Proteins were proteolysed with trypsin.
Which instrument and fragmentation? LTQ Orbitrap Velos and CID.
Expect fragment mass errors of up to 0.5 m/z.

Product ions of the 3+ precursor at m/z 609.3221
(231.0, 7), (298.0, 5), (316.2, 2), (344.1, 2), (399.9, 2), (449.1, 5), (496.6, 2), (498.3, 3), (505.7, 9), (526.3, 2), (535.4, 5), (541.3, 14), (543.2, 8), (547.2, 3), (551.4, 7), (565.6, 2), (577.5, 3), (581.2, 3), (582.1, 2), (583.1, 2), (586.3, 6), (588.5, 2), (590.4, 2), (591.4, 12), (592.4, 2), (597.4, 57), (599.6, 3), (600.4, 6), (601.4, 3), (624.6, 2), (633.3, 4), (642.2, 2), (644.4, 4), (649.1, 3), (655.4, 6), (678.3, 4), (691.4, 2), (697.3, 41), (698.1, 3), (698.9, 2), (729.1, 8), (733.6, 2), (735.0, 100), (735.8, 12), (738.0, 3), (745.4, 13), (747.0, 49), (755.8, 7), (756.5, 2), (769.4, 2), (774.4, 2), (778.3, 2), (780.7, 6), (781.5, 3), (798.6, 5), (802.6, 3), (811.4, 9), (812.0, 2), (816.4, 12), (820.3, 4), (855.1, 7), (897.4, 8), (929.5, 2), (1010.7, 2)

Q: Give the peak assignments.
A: 316.2: b3, 449.1: b8++, 505.7: b9++, 541.3: b10++, 543.2: y5, 586.3: y11++, 633.3: b12-H2O++, 644.4: y6, 655.4: b6, 745.4: y7, 747.0: y14-H2O++, 755.8: y14++, 811.4: y15-H2O++, 816.4: y8, 820.3: y15++, 897.4: b8, 929.5: y9

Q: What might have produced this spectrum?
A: VSEPLENQLATTPGIEK (confidence 0.99)

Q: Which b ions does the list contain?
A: b3, b6, b8, b9 and b10.

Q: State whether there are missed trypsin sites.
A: No.

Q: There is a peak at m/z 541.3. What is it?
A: The m/z 541.3 peak is b10++, meaning the first 10 residues (VSEPLENQLA), charge 2+.